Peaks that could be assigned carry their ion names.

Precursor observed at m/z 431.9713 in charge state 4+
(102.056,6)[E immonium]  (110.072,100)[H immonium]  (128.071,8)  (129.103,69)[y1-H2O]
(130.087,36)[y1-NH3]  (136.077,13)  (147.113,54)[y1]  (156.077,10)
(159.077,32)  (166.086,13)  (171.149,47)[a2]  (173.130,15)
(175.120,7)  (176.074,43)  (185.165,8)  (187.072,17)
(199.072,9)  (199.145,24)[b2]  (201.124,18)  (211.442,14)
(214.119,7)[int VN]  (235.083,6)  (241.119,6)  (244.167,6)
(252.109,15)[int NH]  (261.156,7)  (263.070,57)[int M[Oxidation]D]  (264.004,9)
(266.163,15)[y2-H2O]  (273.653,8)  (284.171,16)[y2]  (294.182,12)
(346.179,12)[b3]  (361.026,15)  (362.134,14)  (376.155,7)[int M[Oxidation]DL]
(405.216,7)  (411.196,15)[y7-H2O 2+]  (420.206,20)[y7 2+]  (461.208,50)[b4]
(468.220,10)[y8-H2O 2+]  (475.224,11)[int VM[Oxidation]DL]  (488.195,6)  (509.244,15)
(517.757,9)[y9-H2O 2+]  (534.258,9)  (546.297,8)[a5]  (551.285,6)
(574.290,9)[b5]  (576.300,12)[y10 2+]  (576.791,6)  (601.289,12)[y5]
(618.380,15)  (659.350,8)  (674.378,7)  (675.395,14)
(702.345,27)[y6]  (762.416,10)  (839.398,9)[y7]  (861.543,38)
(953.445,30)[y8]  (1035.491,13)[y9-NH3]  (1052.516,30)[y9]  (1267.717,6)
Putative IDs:
1. VVM[Oxidation]DLVVNHTSTEHK (confident)
Formula: C73H121N21O25S; Precursor mass error: -0.1 ppm; Explained intensity: 62%; Protein match: Trehalose-6-phosphate hydrolase (treA, P39795); Protein positions: 98-112; Organism: Bacillus subtilis; Neutral mass: 1723.856 Da; Residues the ladder does not order: S11-E13

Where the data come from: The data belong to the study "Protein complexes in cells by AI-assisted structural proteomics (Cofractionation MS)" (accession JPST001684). In terms of species, the sample is from Bacillus subtilis subsp. subtilis str. 168. Experimental condition: strain: 168. For digestion, trypsin was used. Acquisition was done on Q Exactive.